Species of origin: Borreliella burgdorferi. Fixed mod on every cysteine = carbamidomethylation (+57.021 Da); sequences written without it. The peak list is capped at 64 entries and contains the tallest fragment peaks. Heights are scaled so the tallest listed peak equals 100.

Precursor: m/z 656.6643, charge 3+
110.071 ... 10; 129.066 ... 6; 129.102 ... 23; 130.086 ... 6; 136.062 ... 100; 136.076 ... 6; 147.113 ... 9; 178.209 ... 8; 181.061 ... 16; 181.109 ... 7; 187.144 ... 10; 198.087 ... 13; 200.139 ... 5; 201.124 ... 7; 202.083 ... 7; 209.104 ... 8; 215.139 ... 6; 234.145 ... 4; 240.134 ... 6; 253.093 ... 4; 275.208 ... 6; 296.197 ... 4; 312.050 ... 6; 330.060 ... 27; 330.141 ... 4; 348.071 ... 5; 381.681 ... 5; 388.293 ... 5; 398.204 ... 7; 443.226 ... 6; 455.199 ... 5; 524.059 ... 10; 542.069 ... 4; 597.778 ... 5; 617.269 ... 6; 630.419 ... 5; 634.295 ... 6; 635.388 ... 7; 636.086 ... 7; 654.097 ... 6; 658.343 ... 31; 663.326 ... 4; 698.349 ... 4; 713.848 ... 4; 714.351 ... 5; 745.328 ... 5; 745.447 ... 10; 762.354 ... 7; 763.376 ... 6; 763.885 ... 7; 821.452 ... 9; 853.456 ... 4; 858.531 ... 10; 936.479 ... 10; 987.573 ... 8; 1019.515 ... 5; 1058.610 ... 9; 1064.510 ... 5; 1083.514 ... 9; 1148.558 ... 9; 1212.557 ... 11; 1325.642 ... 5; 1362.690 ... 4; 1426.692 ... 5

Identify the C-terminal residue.
Lysine, written K.

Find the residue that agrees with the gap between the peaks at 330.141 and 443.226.
Spacing 113.085 -> leucine or isoleucine (L/I), residue mass 113.084.

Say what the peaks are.
129.066: b2, 129.102: y1-H2O, 130.086: y1-NH3, 147.113: y1, 198.087: b3-H2O, 275.208: y2, 330.141: b4, 443.226: b5, 597.778: y10-H2O²⁺, 635.388: y5, 663.326: y11²⁺, 713.848: y12²⁺, 714.351: y12²⁺+i, 763.376: y13²⁺, 763.885: y13²⁺+i, 821.452: y7, 936.479: y8, 1019.515: y9-CH4SO, 1083.514: y9, 1148.558: y10-CH4SO, 1212.557: y10, 1325.642: y11, 1362.690: y12-CH4SO, 1426.692: y12

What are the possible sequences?
AGSNIVTIEM[Oxidation]DGEFNVKK
Certainty: high